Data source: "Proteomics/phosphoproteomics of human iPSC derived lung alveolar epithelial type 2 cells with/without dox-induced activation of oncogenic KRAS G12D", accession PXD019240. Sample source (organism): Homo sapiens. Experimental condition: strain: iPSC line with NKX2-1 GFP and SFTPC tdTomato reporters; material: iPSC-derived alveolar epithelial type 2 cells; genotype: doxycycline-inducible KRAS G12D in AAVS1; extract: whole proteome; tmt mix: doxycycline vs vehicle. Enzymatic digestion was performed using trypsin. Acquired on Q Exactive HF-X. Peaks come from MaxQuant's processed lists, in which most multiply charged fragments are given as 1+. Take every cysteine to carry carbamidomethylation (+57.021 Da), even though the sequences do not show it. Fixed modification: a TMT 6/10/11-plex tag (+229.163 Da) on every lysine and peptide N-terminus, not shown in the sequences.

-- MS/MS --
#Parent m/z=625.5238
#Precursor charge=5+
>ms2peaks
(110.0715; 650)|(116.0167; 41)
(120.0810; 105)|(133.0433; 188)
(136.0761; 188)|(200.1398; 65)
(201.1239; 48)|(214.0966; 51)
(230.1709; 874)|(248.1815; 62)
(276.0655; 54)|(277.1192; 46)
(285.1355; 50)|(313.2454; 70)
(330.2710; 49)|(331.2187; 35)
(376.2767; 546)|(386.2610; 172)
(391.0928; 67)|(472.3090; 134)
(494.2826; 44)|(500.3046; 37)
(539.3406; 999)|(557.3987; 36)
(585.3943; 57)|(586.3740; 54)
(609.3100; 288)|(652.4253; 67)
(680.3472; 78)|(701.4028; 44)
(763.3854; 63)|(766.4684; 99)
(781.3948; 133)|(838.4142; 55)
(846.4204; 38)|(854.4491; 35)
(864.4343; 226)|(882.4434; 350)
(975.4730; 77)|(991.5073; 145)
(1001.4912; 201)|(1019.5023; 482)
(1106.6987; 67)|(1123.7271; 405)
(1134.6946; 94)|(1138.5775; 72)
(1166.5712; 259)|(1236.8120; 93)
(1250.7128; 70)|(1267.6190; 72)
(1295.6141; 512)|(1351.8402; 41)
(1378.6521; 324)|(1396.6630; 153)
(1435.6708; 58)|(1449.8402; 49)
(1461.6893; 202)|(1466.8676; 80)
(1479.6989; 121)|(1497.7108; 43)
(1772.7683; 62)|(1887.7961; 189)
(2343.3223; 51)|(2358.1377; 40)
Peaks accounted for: y1+ +K (376.28) | y2+ +Y (539.34) | y3+ +I (652.43) | y4+ +N (766.47) | y5+ +K (1123.73) | y6+ +I (1236.81) | y7+ +D (1351.84) | y8+ +D (1466.87) | b1+ +T (331.22) | b2+ +Y (494.28) | b3+ +D (609.31) | b4+ +A (680.35) | b5+ +T (781.39) | b6+ +T (882.44) | b7+ +H (1019.50) | b8+ +F (1166.57) | b9+ +E (1295.61) | b10+ +T (1396.66) | b11+ +T (1497.71) | b13+ +CD (1772.77) | b14+ +D (1887.80) | b16+ +IK (2358.14) | y5-NH3+ (1106.70) | y8-NH3+ (1449.84) | b5-H2O+ (763.39) | b6-H2O+ (864.43) | b7-H2O+ (1001.49) | b10-H2O+ (1378.65) | b11-H2O+ (1479.70) | a6+ (854.45) | a7+ (991.51) | a8+ (1138.58) | a9+ (1267.62) | CD internal (276.07) | FE internal (277.12) | HF internal (285.14) | CDD internal (391.09) | KN internal (472.31) | IKN internal (585.39) | DIK internal (586.37) | DDIK internal (701.40) | H immonium (110.07) | F immonium (120.08) | C(cam) immonium (133.04) | Y immonium (136.08) | intact tag (230.17)
Interpretation: TYDATTHFETTCDDIKNIYK (0.99)
Elemental formula: C130[13C]12H218N29[15N]3O44S
Precursor error: -0.4 ppm
Share of listed intensity explained: 87%
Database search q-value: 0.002
Protein match: Rab GDP dissociation inhibitor beta (GDI2, P50395)
Location: 403-422
Precursor neutral mass: 3122.583 Da